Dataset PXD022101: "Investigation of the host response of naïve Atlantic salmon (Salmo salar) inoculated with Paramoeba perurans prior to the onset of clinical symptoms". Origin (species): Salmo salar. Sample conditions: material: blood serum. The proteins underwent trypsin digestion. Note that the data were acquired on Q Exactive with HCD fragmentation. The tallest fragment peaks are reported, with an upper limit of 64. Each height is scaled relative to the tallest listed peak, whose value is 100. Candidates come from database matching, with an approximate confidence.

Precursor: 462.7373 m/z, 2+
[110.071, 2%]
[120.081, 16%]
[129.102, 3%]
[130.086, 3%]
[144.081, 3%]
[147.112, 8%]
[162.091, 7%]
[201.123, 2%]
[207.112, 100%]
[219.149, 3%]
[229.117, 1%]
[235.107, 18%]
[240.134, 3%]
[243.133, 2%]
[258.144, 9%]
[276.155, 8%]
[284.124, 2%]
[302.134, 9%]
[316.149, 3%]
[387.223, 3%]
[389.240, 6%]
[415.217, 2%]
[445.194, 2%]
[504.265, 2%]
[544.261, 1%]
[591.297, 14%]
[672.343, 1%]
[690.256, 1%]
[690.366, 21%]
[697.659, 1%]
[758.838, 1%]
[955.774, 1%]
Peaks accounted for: 147.112 y1 +K, 276.155 y2 +E, 389.240 y3 +I, 504.265 y4 +D, 591.297 y5 +S, 690.366 y6 +V, 235.107 b2 +SF, 129.102 y1-H2O, 130.086 y1-NH3, 258.144 y2-H2O, 207.112 a2, 201.123 internal DI-CO, 229.117 internal DI, 243.133 internal IE, 284.124 internal VSD-H2O, 302.134 internal VSD, 316.149 internal SDI, 415.217 internal VSDI, 445.194 internal SDIE, 120.081 F immonium
Best match: SFVSDIEK
Match probability: 99%
Mods: none
Precursor mass error: +0.0 ppm
Bonds covered: 6 of 7
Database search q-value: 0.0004
Protein match: Type-4 ice-structuring protein LS-12 (AFP4, B9EPP5)
Precursor neutral mass: 923.460 Da